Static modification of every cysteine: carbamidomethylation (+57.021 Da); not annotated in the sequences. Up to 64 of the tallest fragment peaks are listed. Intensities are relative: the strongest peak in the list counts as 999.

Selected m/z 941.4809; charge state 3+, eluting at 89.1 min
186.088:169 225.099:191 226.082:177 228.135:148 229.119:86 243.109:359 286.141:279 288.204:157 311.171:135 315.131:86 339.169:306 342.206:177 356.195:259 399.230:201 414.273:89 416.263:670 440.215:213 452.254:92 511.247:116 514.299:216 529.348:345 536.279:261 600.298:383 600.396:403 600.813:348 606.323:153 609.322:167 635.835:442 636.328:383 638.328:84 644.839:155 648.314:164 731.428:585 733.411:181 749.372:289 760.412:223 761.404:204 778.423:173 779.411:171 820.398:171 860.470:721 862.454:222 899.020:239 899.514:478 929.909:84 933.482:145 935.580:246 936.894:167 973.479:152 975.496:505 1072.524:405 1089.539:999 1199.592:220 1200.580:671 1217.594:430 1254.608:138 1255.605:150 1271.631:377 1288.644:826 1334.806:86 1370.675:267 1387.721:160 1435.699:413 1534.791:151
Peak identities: 288.20 is y2 +LR, 416.26 is y4 +GA, 529.35 is y5 +L, 731.43 is y7 +MA, 860.47 is y8 +E, 975.50 is y9 +D, 1089.54 is y10 +N, 1217.59 is y11 +Q, 1435.70 is y13 +FA, 243.11 is b2 +QN, 356.20 is b3 +L, 778.42 is b7, 609.32 is b11^2+, 644.84 is b12^2+ +A, 1387.72 is b13 +V, 1534.79 is b14 +F, 399.23 is y4-NH3, 1199.59 is y11-H2O, 600.30 is y11-H2O^2+, 225.10 is b2-H2O, 226.08 is b2-NH3, 339.17 is b3-NH3, 452.25 is b4-NH3, 760.41 is b7-H2O, 761.40 is b7-NH3, 973.48 is b9-NH3, 536.28 is b10-H2O^2+, 600.81 is b11-NH3^2+, 1271.63 is b12-NH3, 635.84 is b12-H2O^2+, 636.33 is b12-NH3^2+, 228.14 is internal NL, 440.22 is internal PDVQ
Assignment: QNLLTAHPDVQAVFAQNDEMALGALR
Est. probability: 99%
Monoisotopic mass: 2821.4181 Da | Backbone bonds with an ion: 15 of 25 | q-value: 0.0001 | Residues whose order the peaks leave open: Q1-N2, L4-H7, P8-Q11, M20-A21, G23-A24, L25-R26

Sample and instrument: Sample details: organism: Escherichia coli prey with Bdellovibrio bacteriovorus predator; strain: B. bacteriovorus HD100 Δbd0875 on E. coli S17-1; material: empty bdelloplasts enriched by Percoll gradient; genotype: predator deletion of bd0875 (MIDAS adhesin). The peptides come from proteins digested with trypsin. MS/MS on Q Exactive, fragmentation by HCD.